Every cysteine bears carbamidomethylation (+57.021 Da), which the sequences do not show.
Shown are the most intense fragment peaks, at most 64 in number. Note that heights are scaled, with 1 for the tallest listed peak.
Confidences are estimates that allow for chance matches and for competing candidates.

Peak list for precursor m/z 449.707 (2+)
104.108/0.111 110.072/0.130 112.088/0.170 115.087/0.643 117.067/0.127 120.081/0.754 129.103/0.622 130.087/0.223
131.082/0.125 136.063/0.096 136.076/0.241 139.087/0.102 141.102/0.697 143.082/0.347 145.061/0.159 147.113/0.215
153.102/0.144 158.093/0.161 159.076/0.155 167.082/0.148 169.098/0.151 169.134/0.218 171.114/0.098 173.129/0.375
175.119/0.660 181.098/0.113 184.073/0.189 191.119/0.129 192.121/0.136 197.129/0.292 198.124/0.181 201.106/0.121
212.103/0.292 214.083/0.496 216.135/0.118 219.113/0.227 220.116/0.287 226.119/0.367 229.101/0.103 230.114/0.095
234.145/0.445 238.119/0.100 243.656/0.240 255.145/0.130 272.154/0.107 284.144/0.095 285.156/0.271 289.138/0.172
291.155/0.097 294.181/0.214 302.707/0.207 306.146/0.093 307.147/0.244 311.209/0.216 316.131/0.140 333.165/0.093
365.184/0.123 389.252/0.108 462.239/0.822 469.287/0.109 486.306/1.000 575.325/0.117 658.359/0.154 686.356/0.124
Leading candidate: AAT[+79.9663]LPMSK
ID confidence: very high
Monoisotopic mass: 897.4031 Da | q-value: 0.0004 | Source protein: Translation initiation factor eIF2B subunit beta (NCU08952, Q1K6L3) | Protein positions: 140-147 | Taxon: Neurospora crassa | Measured neutral mass: 897.399 Da | Residues whose order the peaks leave open: none
Interpreted peaks: 147.113 = y1; 234.145 = y2; 365.184 = y3; 462.239 = y4; 575.325 = y5; 143.082 = b2; 129.103 = y1-H2O; 130.087 = y1-NH3; 216.135 = y2-H2O; 658.359 = y6-H3PO4; 226.119 = b3-H3PO4; 115.087 = a2; 316.131 = int PMS

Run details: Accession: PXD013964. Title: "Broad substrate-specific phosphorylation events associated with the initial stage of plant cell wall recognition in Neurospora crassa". Biological source: Neurospora crassa. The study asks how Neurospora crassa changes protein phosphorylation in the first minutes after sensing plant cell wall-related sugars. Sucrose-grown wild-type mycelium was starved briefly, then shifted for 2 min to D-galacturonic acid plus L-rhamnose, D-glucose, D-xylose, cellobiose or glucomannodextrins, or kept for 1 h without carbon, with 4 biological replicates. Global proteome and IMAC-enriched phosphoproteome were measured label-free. The sample: strain: FGSC 2489; genotype: wild type; medium: Vogel's salts, pre-grown on 2% sucrose; treatment: D-xylose; dose: 2 mM; time: 2 minute; extract: IMAC phosphopeptide enrichment. Digestion enzyme: trypsin. The mass spectrometer used for acquisition was Q Exactive.